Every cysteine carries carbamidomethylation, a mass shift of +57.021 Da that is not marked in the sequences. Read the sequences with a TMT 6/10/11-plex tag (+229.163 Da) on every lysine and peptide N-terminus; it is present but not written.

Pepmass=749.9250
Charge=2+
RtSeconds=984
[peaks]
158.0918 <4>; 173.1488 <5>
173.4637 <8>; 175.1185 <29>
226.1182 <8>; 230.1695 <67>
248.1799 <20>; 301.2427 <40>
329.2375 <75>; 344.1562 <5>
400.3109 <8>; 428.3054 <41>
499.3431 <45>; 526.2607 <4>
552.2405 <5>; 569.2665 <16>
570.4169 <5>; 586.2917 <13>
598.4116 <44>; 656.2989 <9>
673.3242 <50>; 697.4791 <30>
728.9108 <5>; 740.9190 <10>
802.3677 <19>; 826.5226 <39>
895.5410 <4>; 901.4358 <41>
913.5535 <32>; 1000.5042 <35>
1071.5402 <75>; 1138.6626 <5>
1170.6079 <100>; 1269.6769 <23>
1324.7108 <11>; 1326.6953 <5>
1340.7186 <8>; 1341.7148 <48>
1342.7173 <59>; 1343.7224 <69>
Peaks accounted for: y1 175.1185, y5 586.2917, y6 673.3242, y7 802.3677, y8 901.4358, y9 1000.5042, y10 1071.5402, y11 1170.6079, b1 329.2375, b2 428.3054, b3 499.3431, b4 598.4116, b5 697.4791, b6 826.5226, b7 913.5535, b9 1138.6626, y1-NH3 158.0918, y3-NH3 344.1562, y5-NH3 569.2665, y6-NH3 656.2989, b7-H2O 895.5410, a1 301.2427, a2 400.3109, a4 570.4169, precursor-H2O^2 740.9190, internal PQ 226.1182, tag ion 230.1695
Best candidate: VVAVVESPQGER 99%
Chemical formula: C62[13C]4H112N17[15N]O21
Calculated mass: 1497.8354 Da
Error: +0.0 ppm
Bonds covered: 9 of 11
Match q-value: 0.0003
Protein match: Plasma membrane ATPase (CTHT_0008510, G0S027)
Protein positions: 455-466
Measured neutral mass: 1497.835 Da

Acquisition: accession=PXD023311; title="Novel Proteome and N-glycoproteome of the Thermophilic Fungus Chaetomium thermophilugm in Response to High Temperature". Sample: Thermochaetoides thermophila. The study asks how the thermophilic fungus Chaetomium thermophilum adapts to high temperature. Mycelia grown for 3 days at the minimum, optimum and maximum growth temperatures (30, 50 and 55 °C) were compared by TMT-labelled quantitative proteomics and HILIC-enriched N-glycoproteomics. Recorded for this sample: strain: CGMCC 3.17990; material: mycelium; medium: CCM medium; time: 3 days growth; temperature: 30, 50 and 55 °C mixed in one TMT set; fraction: 12. The peptides come from proteins digested with trypsin. For these measurements the instrument was Q Exactive Plus and fragmentation was done by HCD.